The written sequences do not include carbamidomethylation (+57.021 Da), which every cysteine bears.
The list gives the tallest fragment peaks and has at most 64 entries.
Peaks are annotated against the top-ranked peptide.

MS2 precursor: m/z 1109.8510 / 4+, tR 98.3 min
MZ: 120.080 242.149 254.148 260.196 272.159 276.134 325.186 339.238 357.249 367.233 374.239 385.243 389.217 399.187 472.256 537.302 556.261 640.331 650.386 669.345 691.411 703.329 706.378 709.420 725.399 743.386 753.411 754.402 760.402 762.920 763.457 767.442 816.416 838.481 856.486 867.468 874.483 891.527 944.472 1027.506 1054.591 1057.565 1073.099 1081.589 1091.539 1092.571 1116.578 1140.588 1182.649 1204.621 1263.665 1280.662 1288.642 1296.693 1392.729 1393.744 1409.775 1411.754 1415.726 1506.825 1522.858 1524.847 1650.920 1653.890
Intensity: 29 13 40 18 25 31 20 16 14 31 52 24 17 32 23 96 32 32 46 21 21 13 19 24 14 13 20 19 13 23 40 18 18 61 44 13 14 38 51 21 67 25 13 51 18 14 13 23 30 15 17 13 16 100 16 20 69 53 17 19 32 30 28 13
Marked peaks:
- y2, 260.196
- y3, 374.239
- y4, 537.302
- y5, 650.386
- y7, 891.527
- y9, 1182.649
- y10, 1296.693
- y11, 1409.775
- y12, 1522.858
- y13, 1650.920
- y18^2+, 1081.589
- b3, 272.159
- b4, 385.243
- b7, 709.420
- b8, 856.486
- b10, 1054.591
- b13, 1411.754
- y10-NH3^2+, 640.331
- b3-H2O, 254.148
- b4-H2O, 367.233
- b7-H2O, 691.411
- b8-H2O, 838.481
- b13-H2O, 1393.744
- b14-H2O, 1506.825
- b15-H2O, 1653.890
- a4, 357.249
- internal-QL, 242.149
- internal-FQ, 276.134
- internal-IPN, 325.186
- internal-IFQ, 389.217
- internal-PSVD, 399.187
- internal-PNLF, 472.256
- internal-PTDLE, 556.261
- internal-PTDLEI, 669.345
- Imm-F, 120.080
Peptide candidates: {"IASIPNLFPTDLEIFQLFTNPSVDIQIINQYQLLYNLK": "99%"}
Modified residues: none; Molecular formula: C209H323N47O59; Precursor mass error: +0.7 ppm; Bonds covered: 17 of 37; From protein: SWI/SNF chromatin-remodeling complex subunit SWI1 (SWI1, P09547); Position in protein: 1269-1306; Observed mass: 4435.375 Da

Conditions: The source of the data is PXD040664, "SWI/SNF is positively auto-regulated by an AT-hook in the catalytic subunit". This one is from Saccharomyces cerevisiae. Experimental condition: material: purified SWI/SNF complex bound to nucleosomes; treatment: BS3 crosslinking; dose: 115 uM BS3; time: 2 h crosslinking. Digestion protease: trypsin. Fragmentation by HCD; spectra measured on LTQ Orbitrap Elite.